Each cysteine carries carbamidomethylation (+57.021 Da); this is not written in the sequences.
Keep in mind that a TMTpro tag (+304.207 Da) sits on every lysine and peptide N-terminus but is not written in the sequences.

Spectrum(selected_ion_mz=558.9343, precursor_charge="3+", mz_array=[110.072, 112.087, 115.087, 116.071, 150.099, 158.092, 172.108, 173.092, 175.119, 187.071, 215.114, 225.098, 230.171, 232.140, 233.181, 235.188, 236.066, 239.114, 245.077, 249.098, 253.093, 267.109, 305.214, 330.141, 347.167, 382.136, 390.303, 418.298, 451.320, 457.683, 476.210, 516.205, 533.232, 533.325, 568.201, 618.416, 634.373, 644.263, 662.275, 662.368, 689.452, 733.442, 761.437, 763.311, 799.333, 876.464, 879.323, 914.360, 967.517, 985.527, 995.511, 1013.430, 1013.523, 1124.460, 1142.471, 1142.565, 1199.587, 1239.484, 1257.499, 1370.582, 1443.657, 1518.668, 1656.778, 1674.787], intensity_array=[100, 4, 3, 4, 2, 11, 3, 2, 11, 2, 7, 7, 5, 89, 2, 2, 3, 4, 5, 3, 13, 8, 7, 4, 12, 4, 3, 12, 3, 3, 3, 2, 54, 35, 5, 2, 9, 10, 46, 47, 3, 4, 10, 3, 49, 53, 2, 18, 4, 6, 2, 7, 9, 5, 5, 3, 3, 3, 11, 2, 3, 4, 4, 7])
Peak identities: 175.119 (y1 +R), 232.140 (y2 +G), 347.167 (y3 +D), 476.210 (y4 +E), 533.232 (y5 +G), 662.275 (y6 +E), 799.333 (y7 +H), 914.360 (y8 +D), 457.683 (y8^2), 1013.430 (y9 +V), 1142.471 (y10 +E), 1257.499 (y11 +D), 418.298 (b1 +L), 533.325 (b2 +D), 662.368 (b3 +E), 761.437 (b4 +V), 876.464 (b5 +D), 1013.523 (b6 +H), 1142.565 (b7 +E), 1199.587 (b8 +G), 1443.657 (b10 +ED), 158.092 (y1-17), 215.114 (y2-17), 330.141 (y3-17), 516.205 (y5-17), 644.263 (y6-18), 1124.460 (y10-18), 1239.484 (y11-18), 995.511 (b6-18), 390.303 (a1), 634.373 (a3), 733.442 (a4), 985.527 (a6), 1674.787 (prec), 187.071 (int(EG)), 225.098 (int(DH-28)), 239.114 (int(HE-28)), 245.077 (int(DE)), 249.098 (int(HE-18)), 253.093 (int(DH)), 267.109 (int(HE)), 382.136 (int(DHE)), 110.072 (immonium H), 112.087 (immonium R-17), 305.214 (whole tag)
Best hit: LDEVDHEGEDGR
Match probability: 0.99
Could also be: none close
Molecular formula: C62[13C]7H108N18[15N]2O28 | Calculated mass: 1673.7817 Da | Precursor error: -0.4 ppm | Share of listed intensity explained: 92% | Bonds covered: 11 of 11 | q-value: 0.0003 | Protein: Calpain-1 catalytic subunit (CAPN1, A0A9F3QT09) | Location: 401-412 | Precursor neutral mass: 1673.781 Da | Residues whose order the peaks leave open: none

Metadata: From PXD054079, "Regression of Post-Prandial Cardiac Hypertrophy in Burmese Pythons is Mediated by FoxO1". Organism(s): Python bivittatus. Conditions of this sample: material: heart ventricle tissue; mixed: pooled feeding timepoints (TMT multiplex). Digestion of the proteins employed trypsin. Data acquired on Q Exactive HF-X. Fragment peaks have been charge-reduced to 1+ wherever their charge could be determined.